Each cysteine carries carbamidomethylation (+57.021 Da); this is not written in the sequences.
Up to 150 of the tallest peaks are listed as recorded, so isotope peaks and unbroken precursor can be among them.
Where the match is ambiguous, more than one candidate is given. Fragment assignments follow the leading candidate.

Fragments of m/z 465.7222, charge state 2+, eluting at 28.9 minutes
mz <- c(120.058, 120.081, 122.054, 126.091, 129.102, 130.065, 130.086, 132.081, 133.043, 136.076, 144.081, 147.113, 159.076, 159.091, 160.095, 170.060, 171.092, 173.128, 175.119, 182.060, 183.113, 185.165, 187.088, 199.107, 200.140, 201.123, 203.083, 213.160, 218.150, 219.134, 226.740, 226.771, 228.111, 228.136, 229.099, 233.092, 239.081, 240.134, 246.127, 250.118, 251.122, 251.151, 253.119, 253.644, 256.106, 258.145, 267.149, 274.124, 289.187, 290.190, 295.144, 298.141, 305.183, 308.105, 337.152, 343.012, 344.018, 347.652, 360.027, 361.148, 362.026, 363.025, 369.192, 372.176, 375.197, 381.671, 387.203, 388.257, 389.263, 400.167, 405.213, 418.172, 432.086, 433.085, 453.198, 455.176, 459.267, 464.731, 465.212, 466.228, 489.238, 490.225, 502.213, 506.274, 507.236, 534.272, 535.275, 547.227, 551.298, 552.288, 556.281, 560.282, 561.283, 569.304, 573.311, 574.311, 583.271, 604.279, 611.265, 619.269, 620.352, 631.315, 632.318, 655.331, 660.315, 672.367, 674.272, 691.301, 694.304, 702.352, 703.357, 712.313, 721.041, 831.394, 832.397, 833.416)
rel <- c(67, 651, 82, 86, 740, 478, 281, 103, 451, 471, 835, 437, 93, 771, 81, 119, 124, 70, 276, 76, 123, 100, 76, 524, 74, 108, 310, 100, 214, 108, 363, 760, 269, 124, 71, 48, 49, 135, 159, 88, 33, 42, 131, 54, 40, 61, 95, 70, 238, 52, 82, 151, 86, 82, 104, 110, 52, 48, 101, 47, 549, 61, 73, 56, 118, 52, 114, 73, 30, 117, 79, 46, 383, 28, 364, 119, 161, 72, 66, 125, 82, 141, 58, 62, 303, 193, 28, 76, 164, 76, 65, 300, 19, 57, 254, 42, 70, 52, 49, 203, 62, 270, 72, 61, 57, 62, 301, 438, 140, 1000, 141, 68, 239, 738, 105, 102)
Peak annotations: 219.134 y2, 258.145 b2, 405.213 b3, 712.313 b5, 201.123 y2-H2O, 240.134 b2-H2O, 387.203 b3-H2O, 534.272 b4-H2O, 694.304 b5-H2O, 347.652 b5-H2O²⁺, 120.081 Imm-F, 133.043 Imm-C(cam), 535.275 b4-H2O isotope
Suggested sequence: EKFFCLS
Assignment confidence: uncertain
Observed mass: 929.430 Da

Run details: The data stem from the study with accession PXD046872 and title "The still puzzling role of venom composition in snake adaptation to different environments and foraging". The digest was prepared with trypsin. Instrument = Orbitrap Exploris 480.